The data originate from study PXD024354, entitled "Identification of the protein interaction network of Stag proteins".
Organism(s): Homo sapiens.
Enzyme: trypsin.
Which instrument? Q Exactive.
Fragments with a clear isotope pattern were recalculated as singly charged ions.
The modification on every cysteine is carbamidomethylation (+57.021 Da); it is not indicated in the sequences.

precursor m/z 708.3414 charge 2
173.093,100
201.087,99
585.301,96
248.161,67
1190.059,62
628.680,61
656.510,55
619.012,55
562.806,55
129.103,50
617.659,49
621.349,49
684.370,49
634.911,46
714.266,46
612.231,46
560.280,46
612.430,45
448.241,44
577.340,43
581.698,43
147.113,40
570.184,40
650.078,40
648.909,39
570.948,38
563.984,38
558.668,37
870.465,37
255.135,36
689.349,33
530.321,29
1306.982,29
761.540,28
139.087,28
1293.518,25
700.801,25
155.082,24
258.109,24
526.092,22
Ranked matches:
  AEGSSNSVVHAETK (high)
Calculated mass: 1414.6688 Da
Error: -0.4 ppm
Bonds covered: 8 of 13
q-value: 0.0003
Source protein: Cyclin-dependent kinase 12 (CDK12, Q9NYV4)
Interpreted peaks: 129.103 = y1-H2O, 147.113 = y1, 173.093 = a2, 201.087 = b2, 248.161 = y2, 258.109 = b3, 448.241 = y4, 585.301 = y5, 684.370 = y6, 870.465 = y8